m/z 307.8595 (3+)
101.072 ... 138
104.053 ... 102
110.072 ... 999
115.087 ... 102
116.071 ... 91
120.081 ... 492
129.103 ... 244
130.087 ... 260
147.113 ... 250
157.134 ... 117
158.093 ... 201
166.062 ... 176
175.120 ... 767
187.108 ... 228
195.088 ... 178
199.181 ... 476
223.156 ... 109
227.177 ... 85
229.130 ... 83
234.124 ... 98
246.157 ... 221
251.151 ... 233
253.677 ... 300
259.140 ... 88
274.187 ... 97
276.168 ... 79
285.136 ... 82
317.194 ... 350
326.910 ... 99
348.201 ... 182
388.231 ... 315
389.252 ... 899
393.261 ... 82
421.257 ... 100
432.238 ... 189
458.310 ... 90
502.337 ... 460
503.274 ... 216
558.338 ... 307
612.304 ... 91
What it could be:
#1 LLHGIAAAR	99%
Modifications: none
Monoisotopic mass: 920.5556 Da
Precursor mass error: +1.2 ppm
Source protein: Probable RNA/DNA demethylase ALKBH6 (ALKBH6, Q3KRA9)
Location: 180-188
Taxon: Homo sapiens
Precursor neutral mass: 920.557 Da
What each peak is:
* 110.07 = Imm-H
* 158.09 = y1-NH3
* 175.12 = y1
* 195.09 = HG internal
* 199.18 = a2
* 223.16 = LH-CO internal
* 227.18 = b2
* 229.13 = y2-NH3
* 246.16 = y2
* 251.15 = LH internal
* 317.19 = y3
* 348.20 = y7 2+
* 388.23 = y4
* 393.26 = a4
* 421.26 = b4
* 558.34 = y6

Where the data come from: Sample from Homo sapiens. Conditions of this sample: material: cells; extract: HLA class I bound peptides (immunoprecipitation); fraction: SCX fraction 3. Which fragmentation method? HCD.